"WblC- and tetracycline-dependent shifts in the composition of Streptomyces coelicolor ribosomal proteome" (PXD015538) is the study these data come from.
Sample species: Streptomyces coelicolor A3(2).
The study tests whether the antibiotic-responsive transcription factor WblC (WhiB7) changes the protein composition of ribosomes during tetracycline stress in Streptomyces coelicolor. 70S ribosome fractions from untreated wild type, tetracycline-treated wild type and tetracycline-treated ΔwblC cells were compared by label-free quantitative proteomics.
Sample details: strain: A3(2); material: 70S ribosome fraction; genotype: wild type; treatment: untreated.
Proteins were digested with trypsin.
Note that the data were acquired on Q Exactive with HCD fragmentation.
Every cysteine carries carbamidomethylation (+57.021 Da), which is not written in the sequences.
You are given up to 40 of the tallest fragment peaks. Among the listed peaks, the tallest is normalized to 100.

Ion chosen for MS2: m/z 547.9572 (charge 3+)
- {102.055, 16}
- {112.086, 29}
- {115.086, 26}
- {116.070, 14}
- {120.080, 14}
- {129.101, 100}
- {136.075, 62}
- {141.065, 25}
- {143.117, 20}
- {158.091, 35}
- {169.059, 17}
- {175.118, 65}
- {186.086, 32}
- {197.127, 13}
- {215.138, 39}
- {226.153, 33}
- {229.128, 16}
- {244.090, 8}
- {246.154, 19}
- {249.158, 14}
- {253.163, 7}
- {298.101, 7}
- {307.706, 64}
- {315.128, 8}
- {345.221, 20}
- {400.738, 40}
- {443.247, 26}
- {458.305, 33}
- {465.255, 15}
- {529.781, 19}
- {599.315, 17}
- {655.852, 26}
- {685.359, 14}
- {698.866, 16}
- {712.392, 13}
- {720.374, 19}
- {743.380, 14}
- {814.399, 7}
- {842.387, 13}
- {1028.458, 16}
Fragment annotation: 175.118 is y1 +R; 246.154 is y2 +A; 345.221 is y3 +V; 458.305 is y4 +L; 307.706 is y5^2 +R; 400.738 is y7^2 +AD; 465.255 is y8^2 +E; 529.781 is y9^2 +E; 443.247 is y11^3 +LR; 186.086 is b2 +AN; 315.128 is b3 +E; 842.387 is b7; 1028.458 is b9 +AD; 698.866 is b12^2 +RLV; 229.128 is y2-17; 599.315 is y10-17^2; 655.852 is y11-17^2; 720.374 is y12-17^2; 169.059 is b2-17; 298.101 is b3-17; 158.091 is a2; 814.399 is a7; 244.090 is int NE; 102.055 is E immonium; 112.086 is R-17 immonium
Sequence: ANELREEADRLVAR
Posterior probability: 0.99
PTMs: none
Elemental formula: C67H116N24O24
Calculated mass: 1640.8594 Da
Matched intensity: 59%
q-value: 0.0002
Source protein: ATP-dependent RNA helicase (SCO4096, Q9RKJ0)
Organism: Streptomyces coelicolor
Order taken from the database: A1-N2, L4-R5, A8-D9